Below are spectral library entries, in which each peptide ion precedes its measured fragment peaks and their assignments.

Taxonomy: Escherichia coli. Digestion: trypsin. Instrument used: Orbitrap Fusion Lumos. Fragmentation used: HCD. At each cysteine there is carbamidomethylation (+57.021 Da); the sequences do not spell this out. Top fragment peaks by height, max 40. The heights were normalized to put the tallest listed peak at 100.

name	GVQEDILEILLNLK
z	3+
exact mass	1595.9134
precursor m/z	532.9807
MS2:
178.284 | 20
178.289 | 100
215.139 | 4
221.085 | 17
225.043 | 10
227.140 | 6
233.166 | 4
239.096 | 24
255.135 | 13
261.160 | 5
295.104 | 9
311.345 | 4
320.125 | 6
339.229 | 4
357.251 | 5 <y6++>
369.123 | 14
374.241 | 7 <y3>
387.977 | 4
420.196 | 4
487.326 | 35 <y4>
499.267 | 5
521.116 | 4
600.410 | 38 <y5>
642.311 | 22 <b6>
711.917 | 11 <y12-H2O++>
713.495 | 27 <y6>
720.923 | 13 <y12++>
755.397 | 9 <b7>
805.409 | 11
808.145 | 4
842.537 | 22 <y7>
884.440 | 16 <b8>
997.521 | 10 <b9>
1132.136 | 4
1175.285 | 5
1324.841 | 4
1629.559 | 4
1644.544 | 5
1824.601 | 5
1960.281 | 4
How sure: very strong, 99%

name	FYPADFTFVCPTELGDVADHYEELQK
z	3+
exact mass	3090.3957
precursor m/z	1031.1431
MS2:
169.098 | 3 <internal-PA>
178.287 | 27
272.177 | 3
283.145 | 18 <a2>
284.125 | 13 <internal-PAD>
311.140 | 9 <b2>
403.199 | 6
431.194 | 4 <internal-PADF>
514.231 | 5
532.242 | 4 <internal-PADFT>
661.300 | 4
679.311 | 5 <internal-PADFTF>
778.379 | 6
921.762 | 4
922.441 | 20 <y16++>
927.765 | 100 <y24+++>
938.410 | 3
946.466 | 5 <y7>
982.120 | 4 <y25+++>
989.442 | 3 <b8>
993.947 | 4 <y17-NH3++>
1001.177 | 5
1002.458 | 30 <y17++>
1026.505 | 3
1026.996 | 6
1027.247 | 5
1051.992 | 15 <y18++>
1088.513 | 3 <b9>
1125.526 | 17 <y19++>
1132.531 | 6 <y9>
1176.050 | 15 <y20++>
1193.903 | 3
1231.598 | 3 <y10>
1249.585 | 10 <y21++>
1307.100 | 8 <y22++>
1342.619 | 4 <y23++>
1391.143 | 22 <y24++>
1403.648 | 7 <y12>
1516.732 | 5 <y13>
1843.874 | 5 <y16>
How sure: very strong, 99%